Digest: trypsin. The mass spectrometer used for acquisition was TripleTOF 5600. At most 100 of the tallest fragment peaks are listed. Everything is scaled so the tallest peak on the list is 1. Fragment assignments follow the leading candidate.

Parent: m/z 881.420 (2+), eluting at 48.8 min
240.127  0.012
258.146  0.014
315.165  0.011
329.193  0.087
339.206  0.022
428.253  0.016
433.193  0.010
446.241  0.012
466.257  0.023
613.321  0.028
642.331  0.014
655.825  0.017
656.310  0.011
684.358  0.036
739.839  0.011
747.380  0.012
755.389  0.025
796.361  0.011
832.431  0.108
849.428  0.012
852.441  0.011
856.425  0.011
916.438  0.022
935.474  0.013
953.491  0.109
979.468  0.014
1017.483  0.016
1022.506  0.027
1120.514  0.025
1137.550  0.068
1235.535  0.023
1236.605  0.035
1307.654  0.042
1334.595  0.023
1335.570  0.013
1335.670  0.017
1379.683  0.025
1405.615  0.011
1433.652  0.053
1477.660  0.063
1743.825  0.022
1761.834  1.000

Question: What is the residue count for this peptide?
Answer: Peptide length = 17 residues.

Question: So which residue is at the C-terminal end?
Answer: R, arginine.

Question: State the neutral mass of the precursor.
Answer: Take the m/z, subtract 1.00728, multiply what remains by 2, and you get 1760.825 Da.

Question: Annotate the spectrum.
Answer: 258.146 = b3, 329.193 = y3, 339.206 = b4-18, 428.253 = b5, 466.257 = y4, 613.321 = y5, 684.358 = y6, 747.380 = y15-98^2+, 755.389 = y7, 796.361 = y15^2+, 832.431 = precursor-98^2+, 935.474 = y9-18, 953.491 = y9, 1022.506 = y10-98, 1120.514 = y10, 1137.550 = y11-98, 1235.535 = y11, 1236.605 = y12-98, 1307.654 = y13-98, 1334.595 = y12, 1335.670 = b14-98, 1405.615 = y13, 1433.652 = b14, 1761.834 = precursor

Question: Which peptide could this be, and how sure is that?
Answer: GLSVAVDS[Phospho]PTAAFHPGR
Match confidence: 98%

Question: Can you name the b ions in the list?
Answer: b3, b5 and b14.

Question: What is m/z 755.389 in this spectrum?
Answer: It is y7 at m/z 755.389: the last 7 residues (AAFHPGR), charge 1+.

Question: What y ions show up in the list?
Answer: y3, y4, y5, y6, y7, y9, y10, y11, y12, y13 and y15.

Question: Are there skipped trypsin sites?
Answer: Zero.